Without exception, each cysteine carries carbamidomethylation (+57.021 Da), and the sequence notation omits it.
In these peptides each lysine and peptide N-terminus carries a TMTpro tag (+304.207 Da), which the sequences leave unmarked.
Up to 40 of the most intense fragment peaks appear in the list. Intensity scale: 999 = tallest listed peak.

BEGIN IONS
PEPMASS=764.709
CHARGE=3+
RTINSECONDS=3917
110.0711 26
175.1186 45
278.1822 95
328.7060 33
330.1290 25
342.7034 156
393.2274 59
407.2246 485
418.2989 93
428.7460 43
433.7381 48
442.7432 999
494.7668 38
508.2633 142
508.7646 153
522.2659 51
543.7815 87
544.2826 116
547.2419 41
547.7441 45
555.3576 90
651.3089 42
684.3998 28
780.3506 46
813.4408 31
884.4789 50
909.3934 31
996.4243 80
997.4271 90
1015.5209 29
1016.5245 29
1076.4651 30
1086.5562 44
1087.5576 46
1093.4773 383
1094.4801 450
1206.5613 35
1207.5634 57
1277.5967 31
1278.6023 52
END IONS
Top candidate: LHEEAMALPSEEEFAER, confident
Molecular formula: C93[13C]7H155N23[15N]2O34S
Calculated monoisotopic mass: 2291.1065 Da
Explained intensity: 93%
Backbone bonds with an ion: 14 of 16
Peak identities: 110.0711 -> H immonium, 175.1186 -> y1, 278.1822 -> b2 2+, 330.1290 -> EEA internal, 342.7034 -> b3 2+, 407.2246 -> b4 2+, 418.2989 -> b1, 433.7381 -> b5-H2O 2+, 442.7432 -> b5 2+, 508.2633 -> b6 2+, 508.7646 -> b6 2+ isotope, 522.2659 -> y4, 543.7815 -> b7 2+, 544.2826 -> b7 2+ isotope, 547.2419 -> y9 2+, 547.7441 -> y9 2+ isotope, 555.3576 -> b2, 651.3089 -> y5, 684.3998 -> b3, 780.3506 -> y6, 813.4408 -> b4, 884.4789 -> b5, 909.3934 -> y7, 996.4243 -> y8, 997.4271 -> y8 isotope, 1015.5209 -> b6, 1016.5245 -> b6 isotope, 1086.5562 -> b7, 1087.5576 -> b7 isotope, 1093.4773 -> y9, 1094.4801 -> y9 isotope, 1206.5613 -> y10, 1277.5967 -> y11

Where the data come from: The protein sample was treated with trypsin for digestion. Acquired on Orbitrap Fusion Lumos.